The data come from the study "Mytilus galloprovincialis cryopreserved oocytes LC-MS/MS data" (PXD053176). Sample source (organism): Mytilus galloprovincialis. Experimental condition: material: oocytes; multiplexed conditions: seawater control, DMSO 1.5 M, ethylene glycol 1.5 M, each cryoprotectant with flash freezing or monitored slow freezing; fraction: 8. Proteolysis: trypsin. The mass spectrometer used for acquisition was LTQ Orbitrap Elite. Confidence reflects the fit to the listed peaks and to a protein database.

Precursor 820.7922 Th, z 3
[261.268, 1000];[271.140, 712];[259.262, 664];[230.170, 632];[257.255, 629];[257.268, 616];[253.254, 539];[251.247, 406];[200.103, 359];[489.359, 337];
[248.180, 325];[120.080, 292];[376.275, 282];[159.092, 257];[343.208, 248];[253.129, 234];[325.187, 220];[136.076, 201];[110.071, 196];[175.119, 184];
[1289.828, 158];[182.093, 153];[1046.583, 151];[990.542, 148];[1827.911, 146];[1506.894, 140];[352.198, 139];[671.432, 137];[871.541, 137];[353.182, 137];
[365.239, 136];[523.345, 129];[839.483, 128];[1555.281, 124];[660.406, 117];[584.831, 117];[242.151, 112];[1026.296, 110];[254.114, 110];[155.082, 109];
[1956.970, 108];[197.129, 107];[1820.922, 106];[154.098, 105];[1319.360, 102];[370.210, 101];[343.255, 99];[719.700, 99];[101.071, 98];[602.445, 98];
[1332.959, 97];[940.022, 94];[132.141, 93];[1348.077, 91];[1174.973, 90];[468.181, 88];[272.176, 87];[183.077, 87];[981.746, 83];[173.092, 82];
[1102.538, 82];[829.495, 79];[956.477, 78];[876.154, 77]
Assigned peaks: y1+ (175.119), b2+ (200.103), b3+ (271.140), b4+ (370.210), b10+ (956.477), b2-H2O+ (182.093), b2-NH3+ (183.077), b3-H2O+ (253.129), b3-NH3+ (254.114), b4-H2O+ (352.198), b4-NH3+ (353.182), a1+ (101.071), int. AAV (242.151), imm. F (120.080), intact tag (230.170)
ID: QAAVITAEGDSEGAK[+229.1629]LLALAFR (60%)